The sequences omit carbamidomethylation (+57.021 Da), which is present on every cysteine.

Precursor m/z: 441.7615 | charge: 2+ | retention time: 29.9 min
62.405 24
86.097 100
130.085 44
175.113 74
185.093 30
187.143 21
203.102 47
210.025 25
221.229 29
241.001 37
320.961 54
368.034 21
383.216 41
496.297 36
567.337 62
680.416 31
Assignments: 383.216 y3 +AHR; 496.297 y4 +I; 567.337 y5 +A; 680.416 y6 +I; 203.102 b2 +TT; 185.093 b2-H2O; 86.097 immonium L/I
Proposed peptide: TTIAIAHR
Reliability: high, 99%
Modified residues: none
Chemical formula: C38H67N13O11
Calculated monoisotopic mass: 881.5083 Da
Mass error: +0.2 ppm
Bonds covered: 4 of 7
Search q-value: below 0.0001
Measured neutral mass: 881.508 Da

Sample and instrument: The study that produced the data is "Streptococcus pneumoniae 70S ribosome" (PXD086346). Sample organism: Streptococcus pneumoniae TIGR4. The study checks for ribosomal protein bL27 and its N-terminal processing in purified 70S ribosomes of Streptococcus pneumoniae. Ribosomes from wild-type TIGR4 are compared with those from a TIGR4 mutant lacking the Prp protease, one run each. Experimental condition: strain: TIGR4; material: purified 70S ribosome; extract: in-gel trypsin digest, three gel slices. The peptides come from proteins digested with trypsin. Measured on Q Exactive HF.